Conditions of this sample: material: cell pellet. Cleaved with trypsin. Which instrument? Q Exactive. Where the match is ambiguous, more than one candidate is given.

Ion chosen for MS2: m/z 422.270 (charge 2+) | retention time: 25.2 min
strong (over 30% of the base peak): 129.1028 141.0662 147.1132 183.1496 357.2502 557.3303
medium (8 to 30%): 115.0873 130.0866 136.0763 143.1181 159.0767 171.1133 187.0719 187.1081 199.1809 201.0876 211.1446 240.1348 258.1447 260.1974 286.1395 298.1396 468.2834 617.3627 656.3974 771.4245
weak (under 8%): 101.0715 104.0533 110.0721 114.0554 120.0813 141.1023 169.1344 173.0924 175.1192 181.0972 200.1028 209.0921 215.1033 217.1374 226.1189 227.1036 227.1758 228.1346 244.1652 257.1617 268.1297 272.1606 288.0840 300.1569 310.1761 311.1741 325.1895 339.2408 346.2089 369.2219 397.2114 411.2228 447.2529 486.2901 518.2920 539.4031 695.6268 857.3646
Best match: LIVATAQK
Confidence in the match: 99%
Formula: C38H70N10O11 | Theoretical neutral mass: 842.5226 Da | Intensity explained: 22% | Order not shown by the fragments: A6-Q7
Peak labels: {"y1": 147.1132, "y3": 346.2089, "y4": 447.2529, "y5": 518.2920, "y6": 617.3627, "b2": 227.1758, "y1-H2O": 129.1028, "y1-NH3": 130.0866, "y2-H2O": 257.1617, "y2-NH3": 258.1447, "a2": 199.1809, "imm. Q": 101.0715}
Likely co-fragmented peptide: ADVAEPIK/2 at m/z 421.74, with b2 187.0719, y2 260.1974, b3 286.1395, y3 357.2502, y4 486.2901, y5 557.3303, y6 656.3974, y7 771.4245